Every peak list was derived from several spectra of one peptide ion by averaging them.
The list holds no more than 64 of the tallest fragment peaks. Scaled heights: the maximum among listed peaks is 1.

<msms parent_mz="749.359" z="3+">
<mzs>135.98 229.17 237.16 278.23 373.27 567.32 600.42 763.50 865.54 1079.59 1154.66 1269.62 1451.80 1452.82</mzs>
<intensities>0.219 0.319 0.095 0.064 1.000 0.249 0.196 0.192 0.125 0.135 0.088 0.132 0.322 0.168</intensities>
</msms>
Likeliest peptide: DLSNVEHPFDDITYNIPEK
Est. probability: 90%
Not ruled out: none
Modified residues: none
Chemical formula: C100H148N24O35
Explained intensity: 87%
Cleavages seen: 7 of 18
Explained peaks: y3 = 373.27; y5 = 600.42; y6 = 763.50; y12 = 1451.80; b2 = 229.17; b10 = 1154.66; b11 = 1269.62; y14-H2O³⁺ = 567.32; Imm-Y = 135.98; y12 13C = 1452.82

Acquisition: The sample was prepared from Zea mays. The method of fragmentation was HCD. Fragment m/z values are accurate only to about 0.5.